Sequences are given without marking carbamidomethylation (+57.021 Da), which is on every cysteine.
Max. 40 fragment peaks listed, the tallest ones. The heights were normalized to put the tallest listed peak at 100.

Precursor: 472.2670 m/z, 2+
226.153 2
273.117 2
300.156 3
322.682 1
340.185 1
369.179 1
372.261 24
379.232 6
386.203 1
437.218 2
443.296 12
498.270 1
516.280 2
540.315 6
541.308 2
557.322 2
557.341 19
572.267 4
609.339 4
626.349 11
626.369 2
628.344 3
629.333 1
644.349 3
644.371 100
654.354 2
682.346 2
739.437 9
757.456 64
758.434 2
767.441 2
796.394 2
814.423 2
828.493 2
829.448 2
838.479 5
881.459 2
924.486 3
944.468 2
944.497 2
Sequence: N[Deamidated]ALSNAPKK
Confidence: secure, 99%
Modifications: deamidation on N1 | Explained intensity: 78% | Bond coverage: 6 of 8 | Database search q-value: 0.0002 | Neutral mass: 942.519 Da | Residues whose order the peaks leave open: P7-K9
Annotated peaks: 226.153 (PK internal) | 273.117 (SNA internal) | 300.156 (b3+) | 369.179 (b4-H2O+) | 372.261 (y3+) | 379.232 (y7++) | 386.203 (ALSN internal) | 443.296 (y4+) | 540.315 (y5-NH3+) | 557.341 (y5+) | 572.267 (b6+) | 644.371 (y6+) | 757.456 (y7+) | 828.493 (y8+)

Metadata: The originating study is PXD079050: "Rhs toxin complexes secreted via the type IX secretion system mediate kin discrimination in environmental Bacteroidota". Sample origin: Chryseobacterium nematophagum. Sample details: material: culture supernatant (secreted proteins); genotype: wild type; time: overnight culture; extract: TCA precipitation. Digest: trypsin. Source instrument: timsTOF HT.